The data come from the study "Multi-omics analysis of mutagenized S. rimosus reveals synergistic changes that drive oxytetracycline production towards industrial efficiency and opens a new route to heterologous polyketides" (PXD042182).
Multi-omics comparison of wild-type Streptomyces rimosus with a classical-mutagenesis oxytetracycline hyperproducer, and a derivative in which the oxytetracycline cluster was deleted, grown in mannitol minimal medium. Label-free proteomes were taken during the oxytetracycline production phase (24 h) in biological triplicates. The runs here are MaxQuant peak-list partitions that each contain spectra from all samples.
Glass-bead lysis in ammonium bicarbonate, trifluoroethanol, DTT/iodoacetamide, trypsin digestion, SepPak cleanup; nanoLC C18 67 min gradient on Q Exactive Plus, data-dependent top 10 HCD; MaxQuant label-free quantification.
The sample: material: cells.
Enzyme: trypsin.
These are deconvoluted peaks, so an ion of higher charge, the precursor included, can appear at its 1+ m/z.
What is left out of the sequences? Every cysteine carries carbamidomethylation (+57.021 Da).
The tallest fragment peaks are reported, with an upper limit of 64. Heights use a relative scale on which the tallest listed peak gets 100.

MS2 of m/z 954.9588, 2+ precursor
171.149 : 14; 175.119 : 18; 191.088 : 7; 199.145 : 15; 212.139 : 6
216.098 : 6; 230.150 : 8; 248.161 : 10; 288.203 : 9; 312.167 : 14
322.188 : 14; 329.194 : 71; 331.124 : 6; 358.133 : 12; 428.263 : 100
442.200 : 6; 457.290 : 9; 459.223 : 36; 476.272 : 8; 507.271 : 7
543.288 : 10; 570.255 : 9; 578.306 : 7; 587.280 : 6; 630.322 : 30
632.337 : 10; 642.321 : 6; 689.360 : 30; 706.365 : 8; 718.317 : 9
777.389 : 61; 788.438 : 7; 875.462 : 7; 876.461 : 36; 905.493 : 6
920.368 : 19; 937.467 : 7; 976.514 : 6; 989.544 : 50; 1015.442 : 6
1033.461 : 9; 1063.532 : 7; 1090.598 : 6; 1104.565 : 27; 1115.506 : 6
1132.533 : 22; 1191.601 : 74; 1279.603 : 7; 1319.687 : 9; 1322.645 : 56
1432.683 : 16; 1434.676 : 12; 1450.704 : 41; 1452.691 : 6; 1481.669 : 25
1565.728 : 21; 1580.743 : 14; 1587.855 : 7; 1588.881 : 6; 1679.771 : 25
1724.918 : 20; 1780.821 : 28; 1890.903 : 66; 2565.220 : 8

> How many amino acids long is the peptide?
A total of 17 residues.

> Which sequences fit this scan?
KTNDQMSDLVFSDVPGR, 99%

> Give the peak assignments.
mz,ion
175.12,y1
212.14,b2-H2O
216.10,internal-TN
230.15,b2
312.17,y3-NH3
329.19,y3
331.12,internal-TND
428.26,y4
459.22,b4
543.29,y5
570.26,b5-NH3
587.28,b5
630.32,y6
718.32,b6
777.39,y7
876.46,y8
989.54,y9
1033.46,b9
1104.57,y10
1115.51,b10-NH3
1132.53,b10
1191.60,y11
1279.60,b11
1322.65,y12
1432.68,y13-H2O
1450.70,y13
1481.67,b13
1565.73,y14
1580.74,b14
1679.77,y15
1780.82,y16

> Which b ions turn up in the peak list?
b2, b4, b5, b6, b9, b10, b11, b13 and b14.

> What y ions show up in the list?
y1, y3, y4, y5, y6, y7, y8, y9, y10, y11, y12, y13, y14, y15 and y16.